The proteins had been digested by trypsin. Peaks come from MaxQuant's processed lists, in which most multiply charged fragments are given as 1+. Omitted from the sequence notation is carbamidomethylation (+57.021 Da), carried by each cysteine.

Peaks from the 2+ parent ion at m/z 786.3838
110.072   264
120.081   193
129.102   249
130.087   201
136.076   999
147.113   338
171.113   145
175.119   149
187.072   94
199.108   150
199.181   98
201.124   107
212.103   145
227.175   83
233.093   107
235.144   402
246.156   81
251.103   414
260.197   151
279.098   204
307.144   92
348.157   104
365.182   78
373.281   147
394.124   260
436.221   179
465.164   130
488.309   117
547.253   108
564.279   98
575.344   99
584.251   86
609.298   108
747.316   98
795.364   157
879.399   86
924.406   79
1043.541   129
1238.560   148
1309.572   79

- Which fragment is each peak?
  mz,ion
120.081,immonium F
129.102,y1-H2O+
130.087,y1-NH3+
136.076,immonium Y
147.113,y1+
171.113,a2+
199.108,b2+
260.197,y2+
373.281,y3+
488.309,y4+
575.344,y5+
1043.541,y9+

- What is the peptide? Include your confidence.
  #1 TPNSEGFTYSN[Deamidated]LLK | confident, 99%